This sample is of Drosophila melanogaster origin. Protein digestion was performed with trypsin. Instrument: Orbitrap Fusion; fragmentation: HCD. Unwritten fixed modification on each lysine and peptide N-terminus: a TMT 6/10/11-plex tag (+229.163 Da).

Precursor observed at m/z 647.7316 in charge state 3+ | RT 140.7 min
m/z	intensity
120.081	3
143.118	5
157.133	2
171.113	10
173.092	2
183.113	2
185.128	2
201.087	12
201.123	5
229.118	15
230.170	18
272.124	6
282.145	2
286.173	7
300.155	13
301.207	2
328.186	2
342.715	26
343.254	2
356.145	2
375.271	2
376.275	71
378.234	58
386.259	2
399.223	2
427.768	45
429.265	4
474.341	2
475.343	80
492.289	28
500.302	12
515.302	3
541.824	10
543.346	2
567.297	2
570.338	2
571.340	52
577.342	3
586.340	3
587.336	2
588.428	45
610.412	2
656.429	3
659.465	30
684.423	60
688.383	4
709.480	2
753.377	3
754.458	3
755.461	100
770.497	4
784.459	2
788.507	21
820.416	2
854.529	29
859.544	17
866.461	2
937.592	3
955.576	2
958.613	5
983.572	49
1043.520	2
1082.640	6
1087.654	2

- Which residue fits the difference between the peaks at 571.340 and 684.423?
  The residue matching the gap of 113.083 is leucine or isoleucine (L/I), residue mass 113.084.

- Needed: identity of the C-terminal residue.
  Lysine (K)

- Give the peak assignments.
  int. AV-28 = 143.118 | int. AI-28 = 157.133 | int. AV = 171.113 | int. AE-28 = 173.092 | int. AI = 185.128 | int. AE = 201.087 | int. VE-28 = 201.123 | int. VE = 229.118 | whole tag = 230.170 | int. AEA = 272.124 | int. AVE-18 = 282.145 | int. AVE = 300.155 | b1 = 301.207 | int. VEV = 328.186 | y1 = 376.275 | int. AVEV = 399.223 | b2 = 429.265 | y2 = 475.343 | b3 = 500.302 | a4 = 543.346 | b4 = 571.340 | y3 = 588.428 | a5 = 656.429 | y4 = 659.465 | b5 = 684.423 | b6 = 755.461 | y5-18 = 770.497 | y5 = 788.507 | b7 = 854.529 | y6 = 859.544 | a8 = 955.576 | y7 = 958.613 | b8 = 983.572 | b9 = 1082.640 | y8 = 1087.654

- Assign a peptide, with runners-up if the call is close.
  AQAAIAVEVAEALVK
ID confidence: very high, 99%
Alternatives: nothing close

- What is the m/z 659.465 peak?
  m/z 659.465 is identified as y4, representing the last 4 residues (ALVK), charge 1+.

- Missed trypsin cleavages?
  Zero.

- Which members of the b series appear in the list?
  b1, b2, b3, b4, b5, b6, b7, b8 and b9.